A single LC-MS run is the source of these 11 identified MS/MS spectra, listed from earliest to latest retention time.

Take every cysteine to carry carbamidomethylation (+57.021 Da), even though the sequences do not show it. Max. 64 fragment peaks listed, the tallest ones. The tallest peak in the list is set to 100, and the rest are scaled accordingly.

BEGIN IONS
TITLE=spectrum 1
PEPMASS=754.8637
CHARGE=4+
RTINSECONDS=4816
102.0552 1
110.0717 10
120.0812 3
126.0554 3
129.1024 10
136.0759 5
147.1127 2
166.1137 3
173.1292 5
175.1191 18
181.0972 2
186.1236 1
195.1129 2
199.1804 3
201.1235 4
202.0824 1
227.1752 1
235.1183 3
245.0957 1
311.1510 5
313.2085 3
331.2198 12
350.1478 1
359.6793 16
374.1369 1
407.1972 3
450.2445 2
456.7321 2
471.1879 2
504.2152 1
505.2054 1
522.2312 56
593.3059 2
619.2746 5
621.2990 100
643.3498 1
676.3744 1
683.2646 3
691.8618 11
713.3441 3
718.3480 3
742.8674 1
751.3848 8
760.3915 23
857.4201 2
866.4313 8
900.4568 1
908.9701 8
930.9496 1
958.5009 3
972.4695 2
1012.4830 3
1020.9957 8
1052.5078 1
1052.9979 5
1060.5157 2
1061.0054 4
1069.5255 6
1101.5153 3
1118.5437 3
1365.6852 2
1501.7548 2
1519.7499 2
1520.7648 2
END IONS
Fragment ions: 175.1191 [y1 +R]; 331.2198 [y2 +R]; 166.1137 [y2++]; 691.8618 [y11++]; 760.3915 [y12++ +H]; 866.4313 [y14++ +PD]; 930.9496 [y15++ +E]; 1052.9979 [y17++ +PM(+15.99)]; 1101.5153 [y18++ +P]; 522.2312 [b4]; 621.2990 [b5 +V]; 311.1510 [b5++]; 718.3480 [b6 +P]; 359.6793 [b6++]; 456.7321 [b8++ +PP]; 313.2085 [y2-H2O]; 958.5009 [y8-NH3]; 1365.6852 [y11-NH3]; 1501.7548 [y12-H2O]; 751.3848 [y12-H2O++]; 857.4201 [y14-H2O++]; 1020.9957 [y17-CH4SO++]; 1069.5255 [y18-CH4SO++]; 504.2152 [b4-H2O]; 505.2054 [b4-NH3]; 593.3059 [a5]; 173.1292 [int. IS-CO]; 195.1129 [int. PP]; 201.1235 [int. IS]; 202.0824 [int. SN]; 235.1183 [int. HP]; 245.0957 [int. PM(+15.99)]; 350.1478 [int. PDH]; 374.1369 [int. PM(+15.99)E]; 471.1879 [int. PPM(+15.99)E]; 102.0552 [immonium E]; 110.0717 [immonium H]; 120.0812 [immonium F]; 136.0759 [immonium Y]
Best hit: RSYDVPPPPM(+15.99)EPDHPFYSNISKDRR
Probability: 99%
Monoisotopic mass: 3015.4297 Da
Bonds covered: 11 of 24

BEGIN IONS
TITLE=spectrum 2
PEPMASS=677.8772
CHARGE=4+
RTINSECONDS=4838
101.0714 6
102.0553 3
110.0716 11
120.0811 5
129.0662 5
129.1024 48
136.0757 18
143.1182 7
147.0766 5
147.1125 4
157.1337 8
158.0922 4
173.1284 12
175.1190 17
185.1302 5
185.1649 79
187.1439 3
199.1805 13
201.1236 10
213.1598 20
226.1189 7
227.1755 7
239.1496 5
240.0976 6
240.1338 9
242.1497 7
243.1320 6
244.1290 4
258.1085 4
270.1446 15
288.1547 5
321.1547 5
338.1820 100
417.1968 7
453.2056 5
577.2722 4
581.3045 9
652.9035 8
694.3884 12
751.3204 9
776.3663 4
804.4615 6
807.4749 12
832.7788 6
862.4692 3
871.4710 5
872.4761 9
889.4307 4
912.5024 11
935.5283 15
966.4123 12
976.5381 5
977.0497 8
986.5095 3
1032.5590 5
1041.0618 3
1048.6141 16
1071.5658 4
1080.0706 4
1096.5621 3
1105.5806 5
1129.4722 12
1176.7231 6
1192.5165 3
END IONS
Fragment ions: 175.1190 [y1 +R]; 338.1820 [y2 +Y]; 453.2056 [y3 +D]; 581.3045 [y4 +K]; 694.3884 [y5 +I]; 807.4749 [y6 +L]; 935.5283 [y7 +Q]; 1048.6141 [y8 +L]; 1176.7231 [y9 +K]; 652.9035 [y10++ +K]; 804.4615 [y13++ +TSD]; 912.5024 [y15++ +TD]; 976.5381 [y16++ +K]; 832.7788 [y21+++]; 213.1598 [b2 +VI]; 158.0922 [y1-NH3]; 321.1547 [y2-NH3]; 1096.5621 [y18-NH3++]; 185.1649 [a2]; 173.1284 [int. IS-CO]; 199.1805 [int. LI-CO]; 201.1236 [int. IS]; 227.1755 [int. LI]; 240.0976 [int. EQ-H2O]; 242.1497 [int. LQ]; 243.1320 [int. IE]; 244.1290 [int. DK]; 258.1085 [int. EQ]; 270.1446 [int. ISS-H2O]; 288.1547 [int. ISS]; 417.1968 [int. SSIE]; 101.0714 [immonium Q]; 102.0553 [immonium E]; 136.0757 [immonium Y]
Best hit: VISSIEQKTDTSDKKLQLIKDYR
Probability: 99%
Monoisotopic mass: 2707.4756 Da
Bonds covered: 14 of 22

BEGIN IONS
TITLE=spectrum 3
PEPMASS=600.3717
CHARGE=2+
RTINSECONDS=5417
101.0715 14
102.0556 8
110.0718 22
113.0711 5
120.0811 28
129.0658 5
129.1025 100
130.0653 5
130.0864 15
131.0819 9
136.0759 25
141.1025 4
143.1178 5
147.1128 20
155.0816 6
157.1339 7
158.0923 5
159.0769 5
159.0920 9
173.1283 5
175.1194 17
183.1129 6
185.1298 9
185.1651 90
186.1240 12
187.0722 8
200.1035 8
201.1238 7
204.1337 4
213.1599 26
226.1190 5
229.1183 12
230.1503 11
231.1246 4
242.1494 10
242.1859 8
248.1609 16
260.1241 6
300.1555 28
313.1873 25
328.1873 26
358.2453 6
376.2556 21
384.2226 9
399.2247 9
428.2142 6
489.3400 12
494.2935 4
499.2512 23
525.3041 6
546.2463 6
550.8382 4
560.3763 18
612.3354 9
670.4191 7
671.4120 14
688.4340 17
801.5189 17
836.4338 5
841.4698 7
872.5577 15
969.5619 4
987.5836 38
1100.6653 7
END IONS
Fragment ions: 147.1128 [y1 +K]; 248.1609 [y2 +T]; 376.2556 [y3 +K]; 489.3400 [y4 +I]; 560.3763 [y5 +A]; 688.4340 [y6 +Q]; 801.5189 [y7 +L]; 872.5577 [y8 +A]; 987.5836 [y9 +D]; 494.2935 [y9++]; 1100.6653 [y10 +L]; 550.8382 [y10++]; 213.1599 [b2 +VL]; 328.1873 [b3 +D]; 399.2247 [b4 +A]; 129.1025 [y1-H2O]; 130.0864 [y1-NH3]; 230.1503 [y2-H2O]; 358.2453 [y3-H2O]; 670.4191 [y6-H2O]; 671.4120 [y6-NH3]; 185.1651 [a2]; 157.1339 [int. AL-CO]; 159.0769 [int. DA-CO]; 185.1298 [int. AL]; 187.0722 [int. DA]; 200.1035 [int. QA]; 201.1238 [int. LD-CO]; 229.1183 [int. LD]; 242.1494 [int. LQ]; 242.1859 [int. IK]; 300.1555 [int. LDA]; 313.1873 [int. ALQ]; 384.2226 [int. ALQA]; 428.2142 [int. DALQ]; 101.0715 [immonium Q]
Best hit: VLDALQAIKTK
Probability: 99%
Monoisotopic mass: 1198.7285 Da
Bonds covered: 10 of 10

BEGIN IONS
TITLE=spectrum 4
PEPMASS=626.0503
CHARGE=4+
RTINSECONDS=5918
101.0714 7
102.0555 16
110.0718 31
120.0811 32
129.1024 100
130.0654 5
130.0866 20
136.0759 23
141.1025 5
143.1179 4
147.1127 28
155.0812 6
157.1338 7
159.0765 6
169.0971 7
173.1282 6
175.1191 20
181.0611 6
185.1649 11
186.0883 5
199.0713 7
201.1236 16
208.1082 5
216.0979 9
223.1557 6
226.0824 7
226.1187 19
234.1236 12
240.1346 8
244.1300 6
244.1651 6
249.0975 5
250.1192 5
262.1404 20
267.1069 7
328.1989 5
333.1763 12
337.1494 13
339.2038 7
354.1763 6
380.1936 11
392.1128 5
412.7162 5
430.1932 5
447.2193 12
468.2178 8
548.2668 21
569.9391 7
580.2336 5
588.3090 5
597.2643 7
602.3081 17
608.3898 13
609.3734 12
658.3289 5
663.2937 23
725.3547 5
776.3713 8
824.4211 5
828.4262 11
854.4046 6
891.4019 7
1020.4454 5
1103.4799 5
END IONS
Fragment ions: 147.1127 [y1 +K]; 262.1404 [y2 +D]; 333.1763 [y3 +A]; 447.2193 [y4 +N]; 548.2668 [y5 +T]; 663.2937 [y6 +D]; 776.3713 [y7 +L]; 891.4019 [y8 +D]; 1020.4454 [y9 +E]; 129.1024 [y1-H2O]; 130.0866 [y1-NH3]; 244.1300 [y2-H2O]; 430.1932 [y4-NH3]; 1103.4799 [y10-CH4SO]; 226.0824 [b2-H2O]; 354.1763 [b3-H2O]; 468.2178 [b4-H2O]; 597.2643 [b5-H2O]; 725.3547 [b6-H2O]; 824.4211 [b7-H2O]; 412.7162 [b7-H2O++]; 602.3081 [b10-H2O++]; 854.4046 [b14-H2O++]; 102.0555 [a1]; 216.0979 [a2]; 380.1936 [int. IEH]; 392.1128 [int. M(+15.99)ED]; 110.0718 [immonium H]
Best hit: ENKNEKVIEHIM(+15.99)EDLDTNADK
Probability: 90%
Monoisotopic mass: 2500.1751 Da
Bonds covered: 9 of 20

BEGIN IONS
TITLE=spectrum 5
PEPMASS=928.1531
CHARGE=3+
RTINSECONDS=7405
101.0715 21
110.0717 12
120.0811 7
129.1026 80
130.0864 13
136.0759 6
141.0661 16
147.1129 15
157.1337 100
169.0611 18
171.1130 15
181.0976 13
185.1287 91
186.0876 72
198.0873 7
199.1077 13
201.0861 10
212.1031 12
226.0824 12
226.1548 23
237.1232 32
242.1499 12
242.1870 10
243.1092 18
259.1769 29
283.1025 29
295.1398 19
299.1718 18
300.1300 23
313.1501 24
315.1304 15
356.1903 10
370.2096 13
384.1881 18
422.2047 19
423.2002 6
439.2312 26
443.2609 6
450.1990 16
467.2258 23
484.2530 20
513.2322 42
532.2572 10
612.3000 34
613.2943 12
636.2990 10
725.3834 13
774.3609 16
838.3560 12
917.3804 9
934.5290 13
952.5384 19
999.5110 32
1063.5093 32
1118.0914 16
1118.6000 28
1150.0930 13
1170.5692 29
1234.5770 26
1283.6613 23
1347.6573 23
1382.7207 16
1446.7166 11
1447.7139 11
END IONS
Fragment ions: 147.1129 [y1 +K]; 636.2990 [y5]; 838.3560 [y7 +SD]; 1063.5093 [y9 +PK]; 532.2572 [y9++]; 1234.5770 [y11 +GN]; 1347.6573 [y12 +L]; 1446.7166 [y13 +V]; 1150.0930 [y21++]; 185.1287 [b2 +AL]; 242.1499 [b3 +G]; 370.2096 [b4 +Q]; 484.2530 [b5 +N]; 129.1026 [y1-H2O]; 130.0864 [y1-NH3]; 443.2609 [y4-CH4SO]; 774.3609 [y7-CH4SO]; 999.5110 [y9-CH4SO]; 1170.5692 [y11-CH4SO]; 1283.6613 [y12-CH4SO]; 1382.7207 [y13-CH4SO]; 467.2258 [b5-NH3]; 157.1337 [a2]; 295.1398 [int. NPT-H2O]; 299.1718 [int. LGQ]; 300.1300 [int. GQN]; 313.1501 [int. NPT]; 315.1304 [int. NAE]; 384.1881 [int. PTNA]; 513.2322 [int. PTNAE]; 612.3000 [int. PTNAEV]; 101.0715 [immonium Q]; 1447.7139 [y13 13C]
Best hit: ALGQNPTNAEVLKVLGNPKSDEM(+15.99)NVK
Probability: 90%
Monoisotopic mass: 2781.4331 Da
Bonds covered: 11 of 25

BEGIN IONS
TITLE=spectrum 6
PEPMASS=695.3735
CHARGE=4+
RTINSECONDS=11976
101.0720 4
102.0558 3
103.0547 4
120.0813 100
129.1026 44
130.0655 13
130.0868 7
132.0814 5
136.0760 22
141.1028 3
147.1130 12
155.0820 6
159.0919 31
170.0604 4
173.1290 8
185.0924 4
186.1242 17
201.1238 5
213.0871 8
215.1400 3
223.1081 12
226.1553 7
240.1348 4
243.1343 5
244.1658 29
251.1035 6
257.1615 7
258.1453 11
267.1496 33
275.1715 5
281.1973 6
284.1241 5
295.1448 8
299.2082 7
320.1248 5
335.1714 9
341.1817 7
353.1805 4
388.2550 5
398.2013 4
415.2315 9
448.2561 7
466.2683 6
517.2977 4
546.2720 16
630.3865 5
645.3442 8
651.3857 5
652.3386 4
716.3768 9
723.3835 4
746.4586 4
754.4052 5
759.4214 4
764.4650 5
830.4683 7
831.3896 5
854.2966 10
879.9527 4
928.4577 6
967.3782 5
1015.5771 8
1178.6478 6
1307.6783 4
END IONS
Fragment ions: 147.1130 [y1 +K]; 275.1715 [y2 +Q]; 388.2550 [y3 +I]; 517.2977 [y4 +E]; 630.3865 [y5 +L]; 759.4214 [y6 +E]; 830.4683 [y7 +A]; 1015.5771 [y9 +GK]; 1178.6478 [y10 +Y]; 1307.6783 [y11 +E]; 754.4052 [y13++ +SL]; 186.1242 [b2 +GK]; 299.2082 [b3 +L]; 651.3857 [b7]; 764.4650 [b8 +L]; 129.1026 [y1-H2O]; 130.0868 [y1-NH3]; 257.1615 [y2-H2O]; 258.1453 [y2-NH3]; 645.3442 [y11-H2O++]; 281.1973 [b3-H2O]; 141.1028 [b3-H2O++]; 746.4586 [b8-H2O]; 353.1805 [int. PGPT]; 466.2683 [int. PGPTL]; 101.0720 [immonium Q]; 102.0558 [immonium E]; 136.0760 [immonium Y]; 159.0919 [immonium W]
Best hit: GKLPGPTLWASYSLEYGKAELEIQK
Probability: 99%
Monoisotopic mass: 2777.4640 Da
Bonds covered: 15 of 24

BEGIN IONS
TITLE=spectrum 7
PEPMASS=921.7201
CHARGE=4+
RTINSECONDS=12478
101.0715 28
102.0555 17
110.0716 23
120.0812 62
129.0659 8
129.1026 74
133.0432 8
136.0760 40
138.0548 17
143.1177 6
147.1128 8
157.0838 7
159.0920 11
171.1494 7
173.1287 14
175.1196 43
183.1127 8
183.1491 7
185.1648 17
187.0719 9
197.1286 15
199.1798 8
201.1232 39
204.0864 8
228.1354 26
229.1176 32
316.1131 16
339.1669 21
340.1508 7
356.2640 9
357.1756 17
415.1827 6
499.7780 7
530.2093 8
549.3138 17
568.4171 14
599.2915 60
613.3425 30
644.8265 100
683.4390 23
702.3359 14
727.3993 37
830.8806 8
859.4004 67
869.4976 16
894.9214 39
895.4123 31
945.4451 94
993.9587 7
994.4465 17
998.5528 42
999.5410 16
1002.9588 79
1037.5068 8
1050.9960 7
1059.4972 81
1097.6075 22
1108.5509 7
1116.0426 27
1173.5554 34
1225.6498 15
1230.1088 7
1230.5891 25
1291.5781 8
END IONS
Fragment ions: 175.1196 [y1 +R]; 599.2915 [y4 +NYF]; 644.8265 [y10++]; 702.3359 [y11++ +D]; 830.8806 [y13++ +QE]; 859.4004 [y14++ +G]; 894.9214 [y15++ +A]; 945.4451 [y16++ +T]; 1002.9588 [y17++ +D]; 1059.4972 [y18++ +L]; 1116.0426 [y19++ +I]; 1173.5554 [y20++ +D]; 1230.1088 [y21++ +I]; 129.1026 [b2++ +KK]; 356.2640 [b3 +V]; 568.4171 [b5 +VL]; 683.4390 [b6 +D]; 869.4976 [b8 +GE]; 998.5528 [b9 +E]; 499.7780 [b9++]; 1097.6075 [b10 +V]; 549.3138 [b10++]; 613.3425 [b11++ +Q]; 727.3993 [b13++ +ID]; 1037.5068 [y8-NH3]; 1108.5509 [y9-NH3]; 993.9587 [y17-H2O++]; 994.4465 [y17-NH3++]; 1050.9960 [y18-NH3++]; 129.0659 [int. AG]; 187.0719 [int. GE]; 201.1232 [int. LD-CO]; 228.1354 [int. VQ]; 229.1176 [int. LD]; 316.1131 [int. GEE]; 339.1669 [int. EVQ-H2O]; 357.1756 [int. EVQ]; 415.1827 [int. LDGE]; 101.0715 [immonium Q]; 102.0555 [immonium E]; 120.0812 [immonium F]; 136.0760 [immonium Y]
Best hit: KKVVLDGEEVQIDILDTAGQEDYAAIRDNYFR
Probability: 99%
Monoisotopic mass: 3682.8479 Da
Bonds covered: 20 of 31

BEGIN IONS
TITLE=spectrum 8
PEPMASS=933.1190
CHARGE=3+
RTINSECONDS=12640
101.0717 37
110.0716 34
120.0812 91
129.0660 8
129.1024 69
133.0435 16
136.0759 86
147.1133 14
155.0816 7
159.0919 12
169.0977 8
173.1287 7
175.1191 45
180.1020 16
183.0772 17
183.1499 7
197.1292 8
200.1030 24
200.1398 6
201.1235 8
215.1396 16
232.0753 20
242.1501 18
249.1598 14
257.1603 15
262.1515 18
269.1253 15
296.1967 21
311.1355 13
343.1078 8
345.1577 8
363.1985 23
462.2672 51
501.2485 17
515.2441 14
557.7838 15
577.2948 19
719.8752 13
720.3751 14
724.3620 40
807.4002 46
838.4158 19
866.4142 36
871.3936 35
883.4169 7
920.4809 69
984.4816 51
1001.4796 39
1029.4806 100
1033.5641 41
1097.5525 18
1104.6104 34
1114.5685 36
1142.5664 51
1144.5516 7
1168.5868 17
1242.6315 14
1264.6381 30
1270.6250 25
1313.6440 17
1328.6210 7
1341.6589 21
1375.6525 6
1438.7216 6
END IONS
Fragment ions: 175.1191 [y1 +R]; 262.1515 [y2 +S]; 363.1985 [y3 +T]; 462.2672 [y4 +V]; 577.2948 [y5 +D]; 724.3620 [y6 +F]; 871.3936 [y7 +M(+15.99)]; 984.4816 [y8 +I]; 1328.6210 [y11 +CAI]; 866.4142 [b8]; 1029.4806 [b9 +Y]; 515.2441 [b9++]; 1142.5664 [b10 +I]; 1270.6250 [b11 +Q]; 1341.6589 [b12 +A]; 807.4002 [y7-CH4SO]; 920.4809 [y8-CH4SO]; 1033.5641 [y9-CH4SO]; 1104.6104 [y10-CH4SO]; 1264.6381 [y11-CH4SO]; 838.4158 [a8]; 1001.4796 [a9]; 1114.5685 [a10]; 1242.6315 [a11]; 173.1287 [int. VT-CO]; 200.1030 [int. QA]; 201.1235 [int. VT]; 232.0753 [int. CA]; 242.1501 [int. IQ]; 345.1577 [int. CAI]; 101.0717 [immonium Q]; 120.0812 [immonium F]; 133.0435 [immonium C(cam)]; 136.0759 [immonium Y]
Best hit: FGGLRDGYYIQAQCAIIM(+15.99)FDVTSR
Probability: 99%
Monoisotopic mass: 2796.3364 Da
Bonds covered: 14 of 23

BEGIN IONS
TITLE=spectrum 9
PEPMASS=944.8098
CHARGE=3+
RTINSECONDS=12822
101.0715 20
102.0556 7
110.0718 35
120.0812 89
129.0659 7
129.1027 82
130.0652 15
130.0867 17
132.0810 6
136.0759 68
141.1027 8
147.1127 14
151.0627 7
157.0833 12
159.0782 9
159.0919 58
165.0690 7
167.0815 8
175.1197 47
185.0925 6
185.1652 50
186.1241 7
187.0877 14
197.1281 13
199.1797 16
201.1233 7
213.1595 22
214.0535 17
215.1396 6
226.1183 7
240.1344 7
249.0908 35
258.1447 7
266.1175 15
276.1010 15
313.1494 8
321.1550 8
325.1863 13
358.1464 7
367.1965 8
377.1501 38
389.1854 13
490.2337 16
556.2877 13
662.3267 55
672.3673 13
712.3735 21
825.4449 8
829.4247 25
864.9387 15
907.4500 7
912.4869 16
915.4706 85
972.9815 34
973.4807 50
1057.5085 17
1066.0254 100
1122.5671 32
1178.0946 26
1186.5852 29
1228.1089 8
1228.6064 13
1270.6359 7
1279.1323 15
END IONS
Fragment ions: 175.1197 [y1 +R]; 556.2877 [y4 +AFY]; 712.3735 [y6 +GV]; 912.4869 [y8 +SL]; 672.3673 [y11++ +RFQ]; 829.4247 [y14++ +GQE]; 864.9387 [y15++ +A]; 915.4706 [y16++ +T]; 972.9815 [y17++ +D]; 1066.0254 [y18++ +W]; 1122.5671 [y19++ +I]; 1186.5852 [y20++ +Q]; 213.1595 [b2 +LV]; 321.1550 [y2-NH3]; 1057.5085 [y18-NH3++]; 1178.0946 [y20-NH3++]; 185.1652 [a2]; 129.0659 [int. AG]; 201.1233 [int. VT]; 240.1344 [int. SLG-H2O]; 249.0908 [int. TM(+15.99)]; 258.1447 [int. SLG]; 276.1010 [int. M(+15.99)Q]; 377.1501 [int. TM(+15.99)Q]; 389.1854 [int. M(+15.99)QI]; 490.2337 [int. TM(+15.99)QI]; 101.0715 [immonium Q]; 102.0556 [immonium E]; 120.0812 [immonium F]; 136.0759 [immonium Y]; 159.0919 [immonium W]; 973.4807 [y17++ 13C]
Best hit: LVTM(+15.99)QIWDTAGQERFQSLGVAFYR
Probability: 99%
Monoisotopic mass: 2831.4065 Da
Bonds covered: 13 of 23

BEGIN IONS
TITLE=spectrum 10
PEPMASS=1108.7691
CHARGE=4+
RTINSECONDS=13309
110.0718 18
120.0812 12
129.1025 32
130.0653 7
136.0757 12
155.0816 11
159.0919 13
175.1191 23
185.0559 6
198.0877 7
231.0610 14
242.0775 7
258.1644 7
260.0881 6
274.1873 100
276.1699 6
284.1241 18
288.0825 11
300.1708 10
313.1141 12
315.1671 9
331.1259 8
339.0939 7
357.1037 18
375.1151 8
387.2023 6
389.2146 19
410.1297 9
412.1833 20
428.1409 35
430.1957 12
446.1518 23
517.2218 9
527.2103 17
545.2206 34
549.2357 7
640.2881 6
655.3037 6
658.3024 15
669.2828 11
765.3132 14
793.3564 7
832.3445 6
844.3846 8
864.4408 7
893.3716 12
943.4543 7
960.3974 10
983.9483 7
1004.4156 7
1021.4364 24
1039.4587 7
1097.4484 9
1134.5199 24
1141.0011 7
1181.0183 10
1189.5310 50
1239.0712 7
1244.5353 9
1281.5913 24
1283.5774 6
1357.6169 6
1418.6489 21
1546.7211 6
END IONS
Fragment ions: 175.1191 [y1 +R]; 274.1873 [y2 +V]; 389.2146 [y3 +D]; 765.3132 [y6 +CTD]; 893.3716 [y7 +Q]; 1021.4364 [y8 +Q]; 1134.5199 [y9 +I]; 1281.5913 [y10 +F]; 1418.6489 [y11 +H]; 1546.7211 [y12 +Q]; 983.9483 [y16++]; 1141.0011 [y19++ +GEQ]; 1189.5310 [y20++ +P]; 793.3564 [y20+++]; 1239.0712 [y21++ +V]; 231.0610 [b2 +DD]; 288.0825 [b3 +G]; 375.1151 [b4 +S]; 446.1518 [b5 +A]; 545.2206 [b6 +V]; 658.3024 [b7 +I]; 844.3846 [b8 +W]; 943.4543 [b9 +V]; 1004.4156 [y8-NH3]; 1039.4587 [y17-NH3++]; 1181.0183 [y20-NH3++]; 357.1037 [b4-H2O]; 428.1409 [b5-H2O]; 527.2103 [b6-H2O]; 640.2881 [b7-H2O]; 260.0881 [a3]; 517.2218 [a6]; 155.0816 [int. PG]; 276.1699 [int. FK]; 284.1241 [int. PGE]; 300.1708 [int. IW]; 315.1671 [int. GSAV]; 331.1259 [int. DGSA]; 387.2023 [int. WVT]; 412.1833 [int. PGEQ]; 110.0718 [immonium H]; 120.0812 [immonium F]; 136.0757 [immonium Y]; 159.0919 [immonium W]
Best hit: DDGSAVIWVTFKYDGSTIVPGEQGAEYQHFIQQCTDDVR
Probability: 99%
Monoisotopic mass: 4431.0390 Da
Bonds covered: 22 of 38

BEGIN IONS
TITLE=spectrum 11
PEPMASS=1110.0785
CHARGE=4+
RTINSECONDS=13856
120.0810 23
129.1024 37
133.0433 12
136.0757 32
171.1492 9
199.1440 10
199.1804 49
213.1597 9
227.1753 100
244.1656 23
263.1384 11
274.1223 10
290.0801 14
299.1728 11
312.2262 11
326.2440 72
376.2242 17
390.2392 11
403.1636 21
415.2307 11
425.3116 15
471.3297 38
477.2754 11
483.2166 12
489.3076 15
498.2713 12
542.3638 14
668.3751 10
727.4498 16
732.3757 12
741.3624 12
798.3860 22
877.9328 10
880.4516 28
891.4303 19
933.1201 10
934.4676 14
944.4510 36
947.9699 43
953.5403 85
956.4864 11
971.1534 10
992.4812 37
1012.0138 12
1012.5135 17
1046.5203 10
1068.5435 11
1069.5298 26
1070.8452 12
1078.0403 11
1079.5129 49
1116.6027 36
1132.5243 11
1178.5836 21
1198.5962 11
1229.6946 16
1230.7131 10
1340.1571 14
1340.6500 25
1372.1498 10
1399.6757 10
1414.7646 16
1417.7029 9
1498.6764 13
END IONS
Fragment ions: 471.3297 [y4]; 542.3638 [y5 +A]; 727.4498 [y7 +GQ]; 953.5403 [y9 +PE]; 477.2754 [y9++]; 1116.6027 [y10 +Y]; 1229.6946 [y11 +L]; 1414.7646 [y13 +NA]; 263.1384 [b5++]; 741.3624 [b13++]; 798.3860 [b14++ +N]; 891.4303 [b15++ +W]; 947.9699 [b16++ +L]; 1012.0138 [b17++ +K]; 1069.5298 [b18++ +D]; 732.3757 [b19+++ +G]; 933.1201 [b24+++]; 1046.5203 [b27+++ +LIN]; 129.1024 [y1-H2O]; 956.4864 [y17-H2O++]; 299.1728 [int. INA]; 403.1636 [int. LCE]; 483.2166 [int. PEGQA]; 120.0810 [immonium F]; 133.0433 [immonium C(cam)]; 136.0757 [immonium Y]; 1012.5135 [b17++ 13C]
Best hit: DVGRPQPGRENFQNWLKDGTVLCELINALYPEGQAPVKK
Probability: 90%
Monoisotopic mass: 4436.2699 Da
Bonds covered: 17 of 38

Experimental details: The biological source of the sample is Homo sapiens. Conditions of this sample: material: peripheral blood mononuclear cells; treatment: inflammatory stimulation; extract: cytoplasmic protein fraction; method: Q Exactive, shotgun LC-MS/MS. Protease used: trypsin. Fragmented using HCD.